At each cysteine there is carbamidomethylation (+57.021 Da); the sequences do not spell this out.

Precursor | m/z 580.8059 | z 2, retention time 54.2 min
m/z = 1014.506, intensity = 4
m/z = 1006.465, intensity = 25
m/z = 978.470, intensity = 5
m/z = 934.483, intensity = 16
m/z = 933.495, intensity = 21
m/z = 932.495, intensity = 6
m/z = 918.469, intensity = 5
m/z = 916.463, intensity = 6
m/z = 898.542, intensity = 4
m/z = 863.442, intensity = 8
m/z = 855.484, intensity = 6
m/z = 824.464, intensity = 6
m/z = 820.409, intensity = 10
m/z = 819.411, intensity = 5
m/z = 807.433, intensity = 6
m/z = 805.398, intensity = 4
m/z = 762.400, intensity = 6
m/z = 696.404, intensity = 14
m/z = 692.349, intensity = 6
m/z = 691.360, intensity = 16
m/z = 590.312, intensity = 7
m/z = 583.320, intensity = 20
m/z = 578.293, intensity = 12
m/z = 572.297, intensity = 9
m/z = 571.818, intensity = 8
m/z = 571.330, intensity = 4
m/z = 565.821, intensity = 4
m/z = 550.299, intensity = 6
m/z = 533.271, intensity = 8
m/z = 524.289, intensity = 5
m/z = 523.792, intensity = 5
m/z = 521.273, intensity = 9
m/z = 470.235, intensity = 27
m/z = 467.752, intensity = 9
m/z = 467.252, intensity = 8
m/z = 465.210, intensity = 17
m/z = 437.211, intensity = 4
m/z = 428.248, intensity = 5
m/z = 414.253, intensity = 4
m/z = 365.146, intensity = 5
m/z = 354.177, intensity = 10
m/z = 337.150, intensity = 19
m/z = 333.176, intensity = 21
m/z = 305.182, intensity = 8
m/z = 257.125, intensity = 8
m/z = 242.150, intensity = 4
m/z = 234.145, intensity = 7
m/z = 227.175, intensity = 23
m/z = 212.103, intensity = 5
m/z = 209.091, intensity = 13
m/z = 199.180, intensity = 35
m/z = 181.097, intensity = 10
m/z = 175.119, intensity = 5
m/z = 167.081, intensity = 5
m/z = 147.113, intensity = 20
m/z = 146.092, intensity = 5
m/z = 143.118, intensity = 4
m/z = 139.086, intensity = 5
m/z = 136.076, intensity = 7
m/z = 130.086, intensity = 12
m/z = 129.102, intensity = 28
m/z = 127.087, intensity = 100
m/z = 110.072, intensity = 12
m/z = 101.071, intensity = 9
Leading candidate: [Gln->pyro-Glu]-QPQQIIHGEK (confidence 99%)
Formula: C51H81N15O16 | Share of listed intensity explained: 39% | Cleavages seen: 7 of 9 | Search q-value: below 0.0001 | From protein: Integrin alpha-3 (Itga3, Q62470) | Residues: 413-422 | Organism: Mus musculus | Neutral mass: 1159.597 Da | Residues the ladder does not order: Q1-P2, G8-E9
Matched peaks: 147.11 is y1, 333.18 is y3, 470.24 is y4, 583.32 is y5, 696.40 is y6, 824.46 is y7, 209.09 is b2, 337.15 is b3, 465.21 is b4, 578.29 is b5, 1014.51 is b9, 129.10 is y1-H2O, 130.09 is y1-NH3, 807.43 is y7-NH3, 181.10 is a2, 437.21 is a4, 550.30 is a5, 572.30 is p-NH3^2+, 354.18 is internal PQQ, 101.07 is immonium Q, 110.07 is immonium H

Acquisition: The biological source of the sample is Mus musculus. Conditions of this sample: genotype: wild type; material: intestine; extract: integral membrane fraction (carbonate-extracted); time: adult. The sample was digested using trypsin.